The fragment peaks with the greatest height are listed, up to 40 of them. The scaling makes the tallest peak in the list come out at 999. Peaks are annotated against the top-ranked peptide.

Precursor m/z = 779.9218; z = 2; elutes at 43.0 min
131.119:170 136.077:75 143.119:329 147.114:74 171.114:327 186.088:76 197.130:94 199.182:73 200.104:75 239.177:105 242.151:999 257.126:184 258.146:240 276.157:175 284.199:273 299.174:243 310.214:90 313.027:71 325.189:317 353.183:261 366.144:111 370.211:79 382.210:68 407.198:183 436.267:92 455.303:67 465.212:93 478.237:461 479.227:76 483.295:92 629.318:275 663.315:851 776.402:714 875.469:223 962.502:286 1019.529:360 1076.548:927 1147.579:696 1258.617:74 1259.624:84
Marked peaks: 147.114 = y1, 276.157 = y2, 407.198 = y3, 478.237 = y4, 663.315 = y6, 776.402 = y7, 875.469 = y8, 962.502 = y9, 1019.529 = y10, 1076.548 = y11, 1147.579 = y12, 171.114 = b2, 284.199 = b3, 483.295 = b5, 258.146 = y2-H2O, 1258.617 = y13-NH3, 629.318 = y13-H2O++, 143.119 = a2, 455.303 = a5, 186.088 = internal-GQ, 200.104 = internal-QA, 242.151 = internal-LQ, 257.126 = internal-QAG, 299.174 = internal-LGQ, 370.211 = internal-LQAG, 1259.624 = y13-NH3 isotope
Top hit: GLLQAGGSVLGQAMEK
Reliability: confident
Monoisotopic mass: 1557.8185 Da; Backbone bonds with an ion: 13 of 15; Protein match: Lanosterol 14-alpha demethylase (CYP51A1, Q16850); Protein's organism: Homo sapiens; Residues the ladder does not order: G1-L2, G11-Q12

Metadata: The sample was obtained from Homo sapiens. The spectra were recorded with HCD fragmentation.